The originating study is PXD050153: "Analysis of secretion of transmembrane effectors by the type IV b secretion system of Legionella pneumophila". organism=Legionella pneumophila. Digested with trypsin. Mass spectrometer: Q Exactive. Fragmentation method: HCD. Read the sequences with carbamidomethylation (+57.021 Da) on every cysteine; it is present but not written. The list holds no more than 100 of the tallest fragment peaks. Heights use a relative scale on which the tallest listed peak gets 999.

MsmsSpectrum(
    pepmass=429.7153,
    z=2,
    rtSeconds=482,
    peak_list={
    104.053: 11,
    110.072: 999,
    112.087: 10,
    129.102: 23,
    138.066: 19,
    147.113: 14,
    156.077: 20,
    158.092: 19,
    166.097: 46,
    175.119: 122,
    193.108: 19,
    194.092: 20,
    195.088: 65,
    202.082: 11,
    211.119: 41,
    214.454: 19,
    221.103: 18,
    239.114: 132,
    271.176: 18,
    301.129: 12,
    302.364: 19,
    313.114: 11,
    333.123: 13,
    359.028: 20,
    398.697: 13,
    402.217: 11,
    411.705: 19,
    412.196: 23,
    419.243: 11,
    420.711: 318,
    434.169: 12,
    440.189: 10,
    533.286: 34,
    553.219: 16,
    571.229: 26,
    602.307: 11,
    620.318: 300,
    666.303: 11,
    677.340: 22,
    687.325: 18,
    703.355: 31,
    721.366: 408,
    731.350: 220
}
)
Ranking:
  HTSNMIR - high
Mods: none
Formula: C34H59N13O11S
Theoretical neutral mass: 857.4178 Da
Mass error: -2.0 ppm
Organism: Legionella pneumophila
Peptide ends: one end was not made by the enzyme
Peaks accounted for: 104.05 [imm M], 110.07 [imm H], 112.09 [imm R-NH3], 158.09 [y1-NH3], 175.12 [y1], 202.08 [int. SN], 211.12 [a2], 221.10 [b2-H2O], 239.11 [b2], 271.18 [y2-NH3], 333.12 [int. SNM], 402.22 [y3-NH3], 412.20 [a4], 419.24 [y3], 420.71 [parent-H2O^2+], 434.17 [int. TSNM], 440.19 [b4], 533.29 [y4], 553.22 [b5-H2O], 571.23 [b5], 602.31 [y5-H2O], 620.32 [y5], 666.30 [b6-H2O], 703.36 [y6-H2O], 721.37 [y6]